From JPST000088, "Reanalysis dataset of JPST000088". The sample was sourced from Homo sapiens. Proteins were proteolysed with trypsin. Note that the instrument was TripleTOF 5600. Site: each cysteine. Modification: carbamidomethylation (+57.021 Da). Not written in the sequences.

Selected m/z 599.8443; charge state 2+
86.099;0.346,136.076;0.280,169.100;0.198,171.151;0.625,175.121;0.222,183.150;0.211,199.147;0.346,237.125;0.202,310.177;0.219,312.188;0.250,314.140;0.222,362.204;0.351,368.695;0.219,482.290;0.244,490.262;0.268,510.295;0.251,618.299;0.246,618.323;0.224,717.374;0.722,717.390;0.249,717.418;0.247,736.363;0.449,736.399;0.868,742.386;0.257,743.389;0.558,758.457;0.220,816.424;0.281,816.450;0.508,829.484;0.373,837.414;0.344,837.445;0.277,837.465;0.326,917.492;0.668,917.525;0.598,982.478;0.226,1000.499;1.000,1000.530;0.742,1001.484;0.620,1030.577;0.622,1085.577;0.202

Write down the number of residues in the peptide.
11 residues in total.

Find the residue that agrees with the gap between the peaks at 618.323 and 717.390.
Gap 99.067: valine (V), residue mass 99.068.

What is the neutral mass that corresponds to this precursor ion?
Applying (m/z − 1.00728) × 2 yields 1197.674 Da.

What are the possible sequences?
APLTVVQSIDR [very high, 99%]

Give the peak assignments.
86.10 is imm. L/I; 169.10 is b2; 175.12 is y1; 482.29 is b5; 490.26 is y4; 618.32 is y5; 717.39 is y6; 816.45 is y7; 917.49 is y8; 1030.58 is y9

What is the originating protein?
Microtubule-actin cross-linking factor 1, isoforms 1/2/3/4/5 (MACF1, Q9UPN3), residues 2481 to 2491.